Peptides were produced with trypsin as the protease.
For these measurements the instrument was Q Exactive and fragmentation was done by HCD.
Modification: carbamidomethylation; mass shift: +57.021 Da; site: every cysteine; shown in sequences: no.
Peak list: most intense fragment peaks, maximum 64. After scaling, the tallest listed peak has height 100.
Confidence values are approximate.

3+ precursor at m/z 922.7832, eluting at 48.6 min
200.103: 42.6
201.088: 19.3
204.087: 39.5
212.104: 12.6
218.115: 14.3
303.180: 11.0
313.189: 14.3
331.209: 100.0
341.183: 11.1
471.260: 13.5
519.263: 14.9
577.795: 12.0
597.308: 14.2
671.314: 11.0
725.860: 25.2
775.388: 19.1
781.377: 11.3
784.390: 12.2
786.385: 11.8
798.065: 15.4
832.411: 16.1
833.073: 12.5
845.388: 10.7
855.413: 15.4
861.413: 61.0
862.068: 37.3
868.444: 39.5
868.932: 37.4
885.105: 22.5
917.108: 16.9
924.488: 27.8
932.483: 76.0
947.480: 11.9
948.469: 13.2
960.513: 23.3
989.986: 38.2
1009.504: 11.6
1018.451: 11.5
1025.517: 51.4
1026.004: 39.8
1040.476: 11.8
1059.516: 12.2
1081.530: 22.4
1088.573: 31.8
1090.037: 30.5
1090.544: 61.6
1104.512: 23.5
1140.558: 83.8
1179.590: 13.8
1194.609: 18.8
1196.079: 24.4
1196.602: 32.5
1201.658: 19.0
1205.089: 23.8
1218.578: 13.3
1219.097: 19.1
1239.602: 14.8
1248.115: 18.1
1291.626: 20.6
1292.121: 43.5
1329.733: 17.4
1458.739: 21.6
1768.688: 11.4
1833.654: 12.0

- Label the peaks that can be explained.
  331.209 [y3 +GVR], 597.308 [y10^2], 725.860 [y12^2 +QE], 775.388 [y13^2 +V], 868.444 [y14^2 +W], 932.483 [y15^2 +K], 989.986 [y16^2 +D], 1025.517 [y17^2 +A], 1090.037 [y18^2 +E], 1140.558 [y19^2 +T], 1248.115 [y21^2 +SQ], 832.411 [y21^3], 1291.626 [y22^2 +S], 861.413 [y22^3], 1218.578 [b21^2], 1081.530 [y18-NH3^2], 1196.079 [y20-NH3^2], 1239.602 [y21-NH3^2], 341.183 [b4-H2O], 917.108 [precursor-NH3^3], 1090.544 [y18^2 M+1], 1292.121 [y22^2 M+1]

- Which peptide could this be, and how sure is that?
  LASSQTEADKWVQENVQSYRDGVR, firm, 99%